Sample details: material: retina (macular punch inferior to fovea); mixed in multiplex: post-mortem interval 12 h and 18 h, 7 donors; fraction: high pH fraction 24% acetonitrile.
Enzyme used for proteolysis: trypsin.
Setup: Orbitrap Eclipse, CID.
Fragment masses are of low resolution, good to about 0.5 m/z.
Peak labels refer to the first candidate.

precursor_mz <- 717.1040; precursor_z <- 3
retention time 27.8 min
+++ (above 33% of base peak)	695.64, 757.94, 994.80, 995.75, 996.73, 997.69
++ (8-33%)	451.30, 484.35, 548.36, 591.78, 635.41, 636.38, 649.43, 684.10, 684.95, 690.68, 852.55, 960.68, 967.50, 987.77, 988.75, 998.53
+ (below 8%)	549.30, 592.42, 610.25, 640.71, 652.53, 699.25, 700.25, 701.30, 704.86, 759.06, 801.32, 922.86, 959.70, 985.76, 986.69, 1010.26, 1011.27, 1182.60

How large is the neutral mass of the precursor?
Using (m/z − 1.00728) × 3, the mass is 2148.290 Da.

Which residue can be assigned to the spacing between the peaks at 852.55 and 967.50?
A residue mass of 115.03, that of aspartate (D), matches the observed gap of 114.95.

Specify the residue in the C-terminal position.
Lysine (K)

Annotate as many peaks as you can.
451.30: y1
548.36: y2
635.41: y3
1182.60: y5
591.78: y5++
649.43: y6++
852.55: b2
967.50: b3
484.35: b3++
757.94: b5++
801.32: b6++
549.30: y2 isotope
636.38: y3 isotope

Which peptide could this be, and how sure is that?
* (tmtpro)-K(tmtpro)DDK(tmtpro)DSPK(tmtpro), 99%

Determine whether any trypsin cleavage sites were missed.
Count: 2. Location: after K1 and K4.